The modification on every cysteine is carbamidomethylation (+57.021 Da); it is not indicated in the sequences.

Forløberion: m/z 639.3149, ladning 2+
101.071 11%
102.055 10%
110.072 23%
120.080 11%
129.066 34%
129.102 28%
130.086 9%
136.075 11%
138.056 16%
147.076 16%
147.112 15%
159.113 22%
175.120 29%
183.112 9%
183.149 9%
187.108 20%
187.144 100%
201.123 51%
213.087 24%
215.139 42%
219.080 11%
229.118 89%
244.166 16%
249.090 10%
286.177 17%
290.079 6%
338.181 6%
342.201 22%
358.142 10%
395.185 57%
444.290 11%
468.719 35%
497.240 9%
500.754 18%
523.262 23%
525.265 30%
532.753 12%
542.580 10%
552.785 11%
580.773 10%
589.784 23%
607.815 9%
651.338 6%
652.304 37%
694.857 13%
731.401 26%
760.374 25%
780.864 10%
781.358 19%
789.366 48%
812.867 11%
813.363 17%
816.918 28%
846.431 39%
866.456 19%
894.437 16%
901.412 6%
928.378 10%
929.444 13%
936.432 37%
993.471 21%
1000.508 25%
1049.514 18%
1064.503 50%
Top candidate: VEIFHEYANR
Match confidence: high
Modified residues: none
Elemental formula: C58H84N16O17
Mass error: -3.7 ppm
Intensity explained: 40%
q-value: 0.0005
From protein: ATPase V1 complex subunit H C-terminal domain-containing protein (PSYICH_LOCUS10619, A0A9P0D3Q9)
Location: 122-131
Taxon: Psylliodes chrysocephalus
Order not fixed by the main ion series: Y7-N9
Explained peaks:
101.071 11% "?"
102.055 10% "immonium E"
110.072 23% "immonium H"
120.080 11% "immonium F"
129.066 34% "?"
129.102 28% "?"
130.086 9% "?"
136.075 11% "immonium Y"
138.056 16% "?"
147.076 16% "?"
147.112 15% "?"
159.113 22% "?"
175.120 29% "y1"
183.112 9% "?"
183.149 9% "?"
187.108 20% "?"
187.144 100% "?"
201.123 51% "a2"
213.087 24% "?"
215.139 42% "?"
219.080 11% "?"
229.118 89% "b2"
244.166 16% "?"
249.090 10% "?"
286.177 17% "?"
290.079 6% "?"
338.181 6% "?"
342.201 22% "b3"
358.142 10% "?"
395.185 57% "y6++"
444.290 11% "?"
468.719 35% "y7++"
497.240 9% "?"
500.754 18% "?"
523.262 23% "y4"
525.265 30% "y8++"
532.753 12% "?"
542.580 10% "?"
552.785 11% "?"
580.773 10% "y9-H2O++"
589.784 23% "y9++"
607.815 9% "?"
651.338 6% "?"
652.304 37% "y5"
694.857 13% "?"
731.401 26% "?"
760.374 25% "?"
780.864 10% "?"
781.358 19% "?"
789.366 48% "y6"
812.867 11% "?"
813.363 17% "?"
816.918 28% "?"
846.431 39% "?"
866.456 19% "?"
894.437 16% "?"
901.412 6% "?"
928.378 10% "?"
929.444 13% "?"
936.432 37% "y7"
993.471 21% "?"
1000.508 25% "?"
1049.514 18% "y8"
1064.503 50% "?"

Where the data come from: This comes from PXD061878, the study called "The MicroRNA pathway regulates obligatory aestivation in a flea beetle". Sample source (organism): Psylliodes chrysocephalus. Proteins were subjected to digestion with trypsin. Acquisition: HCD on Q Exactive.